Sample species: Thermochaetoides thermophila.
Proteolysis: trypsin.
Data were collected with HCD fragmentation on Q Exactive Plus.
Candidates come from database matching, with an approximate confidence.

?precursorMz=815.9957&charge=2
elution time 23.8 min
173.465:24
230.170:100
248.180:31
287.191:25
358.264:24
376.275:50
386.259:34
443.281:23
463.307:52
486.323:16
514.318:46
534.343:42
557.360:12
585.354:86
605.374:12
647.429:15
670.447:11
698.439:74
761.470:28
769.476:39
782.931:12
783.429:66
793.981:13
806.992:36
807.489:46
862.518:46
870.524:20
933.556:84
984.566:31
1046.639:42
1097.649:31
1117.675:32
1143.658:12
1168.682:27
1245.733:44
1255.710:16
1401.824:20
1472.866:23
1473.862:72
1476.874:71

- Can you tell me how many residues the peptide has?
  Residues: 13.

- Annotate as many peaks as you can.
  376.28	y1
463.31	y2
534.34	y3
647.43	y4
761.47	y5
862.52	y6
933.56	y7
1046.64	y8
1117.68	y9
1245.73	y11
287.19	b1
386.26	b2
443.28	b3
514.32	b4
585.35	b5
698.44	b6
769.48	b7
870.52	b8
984.57	b9
1097.65	b10
1168.68	b11
1255.71	b12
358.26	a2
486.32	a4
557.36	a5
670.45	a6
806.99	p-H2O^2
807.49	p-NH3^2
230.17	cleaved tag

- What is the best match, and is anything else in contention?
  (tmt)-GVGAAIATNLASK(tmt) - 99%

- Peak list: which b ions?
  b1, b2, b3, b4, b5, b6, b7, b8, b9, b10, b11 and b12.

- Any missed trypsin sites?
  No site was missed.

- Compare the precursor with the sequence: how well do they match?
  m/z (calc) = 815.9983; error = -3.1 ppm.

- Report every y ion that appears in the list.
  y1, y2, y3, y4, y5, y6, y7, y8, y9 and y11.